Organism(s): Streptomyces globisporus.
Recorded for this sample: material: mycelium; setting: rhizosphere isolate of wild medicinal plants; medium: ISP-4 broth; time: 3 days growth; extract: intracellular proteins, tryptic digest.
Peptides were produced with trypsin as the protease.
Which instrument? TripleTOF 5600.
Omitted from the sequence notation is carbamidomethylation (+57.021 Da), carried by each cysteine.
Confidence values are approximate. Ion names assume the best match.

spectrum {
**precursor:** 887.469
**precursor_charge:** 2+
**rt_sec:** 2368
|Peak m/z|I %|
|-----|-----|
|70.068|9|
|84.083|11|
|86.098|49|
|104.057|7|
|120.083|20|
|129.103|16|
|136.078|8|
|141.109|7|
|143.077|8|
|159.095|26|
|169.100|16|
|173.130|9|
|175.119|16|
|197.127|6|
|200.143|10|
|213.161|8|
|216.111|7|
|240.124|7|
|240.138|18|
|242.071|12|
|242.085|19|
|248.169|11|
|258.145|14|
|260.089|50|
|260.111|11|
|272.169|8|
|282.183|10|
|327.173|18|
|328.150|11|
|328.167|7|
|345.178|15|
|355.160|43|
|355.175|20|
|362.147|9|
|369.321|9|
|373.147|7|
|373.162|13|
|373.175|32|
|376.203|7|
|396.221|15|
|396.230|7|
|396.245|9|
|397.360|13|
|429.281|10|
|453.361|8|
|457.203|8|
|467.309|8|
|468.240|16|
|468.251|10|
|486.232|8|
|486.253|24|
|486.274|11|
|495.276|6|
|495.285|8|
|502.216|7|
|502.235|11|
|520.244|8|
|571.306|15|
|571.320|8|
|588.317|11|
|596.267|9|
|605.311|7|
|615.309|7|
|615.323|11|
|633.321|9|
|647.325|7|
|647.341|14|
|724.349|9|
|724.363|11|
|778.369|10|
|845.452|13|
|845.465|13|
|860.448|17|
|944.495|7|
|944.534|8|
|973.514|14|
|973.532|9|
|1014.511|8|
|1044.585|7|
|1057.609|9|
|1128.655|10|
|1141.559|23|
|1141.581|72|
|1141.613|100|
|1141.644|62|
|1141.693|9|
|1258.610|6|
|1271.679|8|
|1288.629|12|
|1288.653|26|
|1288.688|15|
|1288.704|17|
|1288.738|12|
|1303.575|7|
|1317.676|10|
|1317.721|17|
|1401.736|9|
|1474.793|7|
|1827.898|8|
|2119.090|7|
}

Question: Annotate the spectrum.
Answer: 1141.613 y11 | 260.089 b3 | 86.098 immonium L/I | 355.160 b4-18 | 373.175 b4 | 486.253 b5 | 120.083 immonium F | 860.448 y8 | 468.240 b5-18 | 129.103 y1-18 | 345.178 a4 | 1288.688 y12 | 258.145 GSL internal | 647.341 y6 | 282.183 PAI internal | 633.321 b6 | 70.068 immonium P | 973.532 y9 | 1271.679 y12-17 | 571.320 y11^2 | 1044.585 y10 | 615.309 b6-18

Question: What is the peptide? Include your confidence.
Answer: DGSLLFPAINVNDAVTK
Confidence: 99%

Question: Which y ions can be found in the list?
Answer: y6, y8, y9, y10, y11 and y12.

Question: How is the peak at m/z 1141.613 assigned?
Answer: For m/z 1141.613, the assignment is y11: the last 11 residues (PAINVNDAVTK), charge 1+.

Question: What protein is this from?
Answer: Adenosylhomocysteinase (ahcY, A0ABM9H7V4), residues 222 to 238.